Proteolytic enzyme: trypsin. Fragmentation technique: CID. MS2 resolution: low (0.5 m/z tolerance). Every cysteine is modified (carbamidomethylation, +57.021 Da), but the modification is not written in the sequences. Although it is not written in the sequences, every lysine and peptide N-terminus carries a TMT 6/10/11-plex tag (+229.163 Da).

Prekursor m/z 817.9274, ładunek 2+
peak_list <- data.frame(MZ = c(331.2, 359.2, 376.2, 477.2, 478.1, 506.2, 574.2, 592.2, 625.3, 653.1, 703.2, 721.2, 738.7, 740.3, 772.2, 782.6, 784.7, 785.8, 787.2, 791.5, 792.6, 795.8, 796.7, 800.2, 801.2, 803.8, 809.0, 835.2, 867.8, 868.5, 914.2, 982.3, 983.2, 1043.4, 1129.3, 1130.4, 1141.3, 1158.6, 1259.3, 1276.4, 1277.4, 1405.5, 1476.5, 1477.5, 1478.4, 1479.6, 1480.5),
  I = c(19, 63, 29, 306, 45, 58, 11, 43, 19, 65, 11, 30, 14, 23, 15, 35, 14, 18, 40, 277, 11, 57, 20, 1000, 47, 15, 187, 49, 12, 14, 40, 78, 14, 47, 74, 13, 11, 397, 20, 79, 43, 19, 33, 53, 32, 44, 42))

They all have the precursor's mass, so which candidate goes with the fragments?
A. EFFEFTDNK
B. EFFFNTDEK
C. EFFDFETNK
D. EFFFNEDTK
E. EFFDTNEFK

It's D: EFFFNEDTK. The matched b and y ions number 9 for A, 13 for B, 9 for C, 16 for D and 10 for E.

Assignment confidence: 0.99
Identified fragments: y1 +K = 376.2; y2 +T = 477.2; y3 +D = 592.2; y4 +E = 721.2; y5 +N = 835.2; y6 +F = 982.3; y7 +F = 1129.3; y8 +F = 1276.4; b2 +EF = 506.2; b3 +F = 653.1; b4 +F = 800.2; b5 +N = 914.2; b6 +E = 1043.4; b7 +D = 1158.6; p-H2O++ = 809.0; b4 iso1 = 801.2; y6 iso1 = 983.2; y7 iso1 = 1130.4; y8 iso1 = 1277.4